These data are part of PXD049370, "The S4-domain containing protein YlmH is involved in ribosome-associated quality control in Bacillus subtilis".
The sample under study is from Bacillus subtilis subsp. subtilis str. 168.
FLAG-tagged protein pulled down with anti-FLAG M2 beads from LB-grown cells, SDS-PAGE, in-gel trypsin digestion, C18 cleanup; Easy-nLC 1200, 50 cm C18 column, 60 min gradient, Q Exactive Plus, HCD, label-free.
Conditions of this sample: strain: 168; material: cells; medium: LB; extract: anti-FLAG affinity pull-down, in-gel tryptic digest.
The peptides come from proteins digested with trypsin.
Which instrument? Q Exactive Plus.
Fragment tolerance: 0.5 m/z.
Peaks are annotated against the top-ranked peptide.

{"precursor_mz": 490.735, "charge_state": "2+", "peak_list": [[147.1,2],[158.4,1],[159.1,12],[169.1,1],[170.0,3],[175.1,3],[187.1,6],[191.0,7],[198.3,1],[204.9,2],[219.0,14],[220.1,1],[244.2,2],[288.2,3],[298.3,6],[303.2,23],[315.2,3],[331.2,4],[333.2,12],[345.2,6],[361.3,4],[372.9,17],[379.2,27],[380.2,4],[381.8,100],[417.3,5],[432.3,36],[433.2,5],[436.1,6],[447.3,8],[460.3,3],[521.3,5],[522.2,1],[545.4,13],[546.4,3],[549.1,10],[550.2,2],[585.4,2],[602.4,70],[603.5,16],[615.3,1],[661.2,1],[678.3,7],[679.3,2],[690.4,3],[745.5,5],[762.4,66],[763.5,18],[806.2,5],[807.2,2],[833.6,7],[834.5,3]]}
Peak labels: y6²⁺ = 381.8, y5 = 602.4, y6 = 762.4, y3 = 432.3, b3 = 379.2, y2 = 303.2, y6 iso1 = 763.5, y6-H2O²⁺ = 372.9, y5 iso1 = 603.5, b2 = 219.0, y4 = 545.4, b5 = 549.1, a2 = 191.0, b6 = 678.3, y7 = 833.6, b4 = 436.1, y6-NH3 = 745.5, y3 iso1 = 433.2, a5 = 521.3, y7²⁺ = 417.3, b7 = 806.2, b3 iso1 = 380.2, b3-H2O = 361.3, y1 = 175.1, y4 iso1 = 546.4, y7 iso1 = 834.5, b7 iso1 = 807.2, y5-NH3 = 585.4, b5 iso1 = 550.2, b6 iso1 = 679.3
Suggested sequence: FAC[+57.0215]GLEQR (prob. 0.99)
Modifications: carbamidomethylation on C3
Elemental formula: C41H65N13O13S
Calculated monoisotopic mass: 979.4546 Da
Intensity explained: 85%
Backbone bonds with an ion: 7 of 7
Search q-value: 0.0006
Protein match: DNA topoisomerase 4 subunit A (parC, Q45066)
Position in protein: 750-757
Measured neutral mass: 979.455 Da
Cleavage: one end was not made by the enzyme
Order not fixed by the main ion series: none